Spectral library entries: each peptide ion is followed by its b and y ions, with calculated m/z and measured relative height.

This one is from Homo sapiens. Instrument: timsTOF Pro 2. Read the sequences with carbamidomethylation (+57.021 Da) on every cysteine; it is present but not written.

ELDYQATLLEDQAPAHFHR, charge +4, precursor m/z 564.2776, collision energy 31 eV
660.826 ... 999 = y11²⁺
803.410 ... 923 = y14²⁺
604.284 ... 865 = y10²⁺
521.224 ... 831 = b4
764.395 ... 798 = y6
1207.560 ... 730 = y10
539.763 ... 672 = y9²⁺
934.452 ... 588 = b8
717.368 ... 571 = y12²⁺
358.161 ... 495 = b3
963.491 ... 487 = y8
835.432 ... 437 = y7
649.283 ... 369 = b5

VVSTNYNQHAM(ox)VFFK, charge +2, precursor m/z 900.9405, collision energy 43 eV
758.391 ... 999 = y6
895.449 ... 949 = y7
501.267 ... 919 = b5
294.181 ... 859 = y2
441.250 ... 789 = y3
1137.551 ... 90 = y9

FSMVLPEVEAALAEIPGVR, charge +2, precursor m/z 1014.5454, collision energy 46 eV
925.547 ... 999 = y9
541.346 ... 908 = y5
465.217 ... 886 = b4
366.148 ... 802 = b3
578.301 ... 668 = b5
854.509 ... 506 = y8
670.388 ... 429 = y6
1103.544 ... 415 = b10
903.464 ... 408 = b8
741.425 ... 401 = y7
1125.626 ... 387 = y11
331.209 ... 380 = y3
804.396 ... 345 = b7
675.353 ... 253 = b6
1450.790 ... 253 = y14
996.584 ... 232 = y10
1174.581 ... 225 = b11
428.262 ... 204 = y4
1600.829 ... 190 = b15
1563.874 ... 127 = y15
1224.695 ... 63 = y12

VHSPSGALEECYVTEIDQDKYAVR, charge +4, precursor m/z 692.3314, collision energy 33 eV
800.404 ... 999 = y13²⁺
669.338 ... 836 = y11²⁺
749.394 ... 634 = b8
324.167 ... 476 = b3
554.293 ... 335 = y9²⁺
439.722 ... 327 = b9²⁺
584.259 ... 312 = b11²⁺
636.310 ... 304 = b7
944.941 ... 294 = y15²⁺
345.224 ... 279 = y3
375.201 ... 277 = b8²⁺
1296.600 ... 272 = b23²⁺
765.848 ... 269 = b14²⁺
636.383 ... 264 = y5
718.873 ... 254 = y12²⁺
994.495 ... 249 = y8
1009.462 ... 247 = y16²⁺
504.243 ... 244 = b10²⁺
880.420 ... 239 = y14²⁺
751.410 ... 226 = y6
618.815 ... 204 = y10²⁺
878.437 ... 199 = b9
497.751 ... 196 = y8²⁺
1167.510 ... 194 = b11
1236.622 ... 189 = y10
879.468 ... 179 = y7
1107.579 ... 164 = y9
1007.479 ... 159 = b10
565.273 ... 156 = b6
508.251 ... 131 = b5
1130.034 ... 108 = y19²⁺
1337.670 ... 103 = y11
1008.454 ... 88 = b18²⁺
1330.573 ... 60 = b12